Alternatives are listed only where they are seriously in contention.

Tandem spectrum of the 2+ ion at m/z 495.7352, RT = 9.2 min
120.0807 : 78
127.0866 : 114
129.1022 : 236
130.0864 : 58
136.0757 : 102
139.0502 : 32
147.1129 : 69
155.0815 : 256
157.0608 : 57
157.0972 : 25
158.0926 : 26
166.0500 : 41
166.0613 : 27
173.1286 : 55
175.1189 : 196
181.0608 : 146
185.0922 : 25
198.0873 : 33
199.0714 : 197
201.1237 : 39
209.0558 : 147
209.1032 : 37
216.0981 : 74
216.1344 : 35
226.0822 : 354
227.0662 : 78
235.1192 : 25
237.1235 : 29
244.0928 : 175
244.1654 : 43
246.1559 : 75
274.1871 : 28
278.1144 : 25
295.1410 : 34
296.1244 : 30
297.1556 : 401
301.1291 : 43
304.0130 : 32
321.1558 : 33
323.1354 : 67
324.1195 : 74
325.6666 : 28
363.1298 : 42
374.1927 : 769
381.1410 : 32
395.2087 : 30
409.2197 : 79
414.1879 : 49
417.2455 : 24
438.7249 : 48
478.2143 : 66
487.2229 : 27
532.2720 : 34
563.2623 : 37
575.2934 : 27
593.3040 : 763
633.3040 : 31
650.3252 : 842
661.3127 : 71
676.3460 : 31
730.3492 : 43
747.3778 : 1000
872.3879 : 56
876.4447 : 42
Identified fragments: 127.0866 PG-CO internal; 136.0757 immonium Y; 155.0815 PG internal; 157.0972 PS-CO internal; 158.0926 y1-NH3+; 175.1189 y1+; 185.0922 PS internal; 216.0981 a2+; 226.0822 b2-H2O+; 227.0662 b2-NH3+; 244.0928 b2+; 246.1559 y2+; 297.1556 y5++; 323.1354 b3-H2O+; 324.1195 b3-NH3+; 325.6666 y6++; 374.1927 y7++; 381.1410 b4-NH3+; 409.2197 y3+; 487.2229 prec-NH3++; 575.2934 y5-H2O+; 593.3040 y5+; 633.3040 y6-NH3+; 650.3252 y6+; 730.3492 y7-NH3+; 747.3778 y7+
Proposed peptide: ENPGPSYAR, almost certain
Mods: none | Formula: C42H63N13O15 | Calculated monoisotopic mass: 989.4567 Da | Share of listed intensity explained: 73% | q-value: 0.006 | Observed mass: 989.456 Da

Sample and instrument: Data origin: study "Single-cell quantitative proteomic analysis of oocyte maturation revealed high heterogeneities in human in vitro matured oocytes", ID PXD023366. The sample is from Homo sapiens. Conditions of this sample: material: oocyte (single cell); time: metaphase II; treatment: in vivo maturation. The protease here was trypsin. The instrument in this experiment was Q Exactive HF; ions were fragmented by HCD.